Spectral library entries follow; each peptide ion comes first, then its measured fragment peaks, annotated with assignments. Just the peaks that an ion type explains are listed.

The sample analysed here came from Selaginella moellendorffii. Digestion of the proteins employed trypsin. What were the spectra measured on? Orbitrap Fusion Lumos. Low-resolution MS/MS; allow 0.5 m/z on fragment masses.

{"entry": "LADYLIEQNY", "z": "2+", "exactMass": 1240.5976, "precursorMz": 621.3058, "mzs": [553.4, 554.3, 576.5, 612.6, 666.5, 689.5, 690.5, 779.6, 946.7], "intensities": [74, 16, 25, 38, 14, 100, 34, 12, 11], "ann": ["y4+", "y4+ 13C", "b5+", "parent-H2O++", "y5+", "b6+", "b6+ 13C", "y6+", "b8+"]}
Posterior probability: 99%

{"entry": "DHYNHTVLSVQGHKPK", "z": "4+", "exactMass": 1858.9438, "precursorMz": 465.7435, "mzs": [253.2], "intensities": [100], "ann": ["b2+"]}
Posterior probability: 98%